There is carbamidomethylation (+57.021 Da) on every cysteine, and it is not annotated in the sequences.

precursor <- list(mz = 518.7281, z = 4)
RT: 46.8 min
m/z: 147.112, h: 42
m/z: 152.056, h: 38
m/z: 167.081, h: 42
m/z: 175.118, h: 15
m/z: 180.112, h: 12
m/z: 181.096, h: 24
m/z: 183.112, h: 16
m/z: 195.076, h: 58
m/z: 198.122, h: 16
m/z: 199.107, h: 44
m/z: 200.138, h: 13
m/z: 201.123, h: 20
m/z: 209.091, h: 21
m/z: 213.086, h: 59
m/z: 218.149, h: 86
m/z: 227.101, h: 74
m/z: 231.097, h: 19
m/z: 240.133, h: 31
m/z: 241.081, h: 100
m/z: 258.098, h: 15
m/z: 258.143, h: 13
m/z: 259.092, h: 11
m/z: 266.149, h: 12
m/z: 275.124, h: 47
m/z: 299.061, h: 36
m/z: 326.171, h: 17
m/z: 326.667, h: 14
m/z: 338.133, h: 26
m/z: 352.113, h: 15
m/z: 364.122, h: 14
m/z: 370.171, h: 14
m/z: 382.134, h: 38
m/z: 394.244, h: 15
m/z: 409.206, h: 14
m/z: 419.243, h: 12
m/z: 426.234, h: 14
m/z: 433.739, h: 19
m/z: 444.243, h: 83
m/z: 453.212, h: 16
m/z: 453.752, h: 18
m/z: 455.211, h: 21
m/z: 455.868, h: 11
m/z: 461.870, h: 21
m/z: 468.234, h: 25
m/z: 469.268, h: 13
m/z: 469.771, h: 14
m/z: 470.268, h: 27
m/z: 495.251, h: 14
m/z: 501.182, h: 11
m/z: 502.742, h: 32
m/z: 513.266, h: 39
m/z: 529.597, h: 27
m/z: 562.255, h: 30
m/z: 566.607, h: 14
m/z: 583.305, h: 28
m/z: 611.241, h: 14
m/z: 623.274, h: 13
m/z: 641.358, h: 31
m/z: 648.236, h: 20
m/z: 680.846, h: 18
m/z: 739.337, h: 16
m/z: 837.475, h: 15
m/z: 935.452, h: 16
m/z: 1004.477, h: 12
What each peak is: y1 +K at 147.112; y2 +A at 218.149; y4 +PE at 444.243; y5 +S[Phospho] at 611.241; y6 +K at 739.337; y6^2+ at 370.171; y8 +PV at 935.452; y8^2+ at 468.234; y14^3+ at 562.255; b2 +EE at 259.092; y2-18 at 200.138; y2-17 at 201.123; y4-18 at 426.234; y5-98 at 513.266; y6-98 at 641.358; y8-98 at 837.475; y8-98^2+ at 419.243; y9-98 at 1004.477; y9-98^2+ at 502.742; y12-98^2+ at 680.846; b2-18 at 241.081; a2 at 231.097; PEV internal at 326.171; S[Phospho]PV internal at 364.122; EPEV internal at 455.211; PEVEK internal at 583.305
Best hit: EEEPEVEKS[Phospho]PVKS[Phospho]PEAK, probability 99%
Elemental formula: C82H136N20O38P2
Share of listed intensity explained: 44%
Cleavages seen: 8 of 16
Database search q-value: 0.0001
From protein: Neurofilament medium polypeptide (Nefm, P12839)
Residues: 495-511
Neutral mass: 2070.883 Da
Order not fixed by the main ion series: P4-S9, P10-V11, P14-E15

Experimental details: Species listed for the study: Macaca mulatta and Rattus norvegicus. Proteins were digested with trypsin. Acquisition was done on Q Exactive.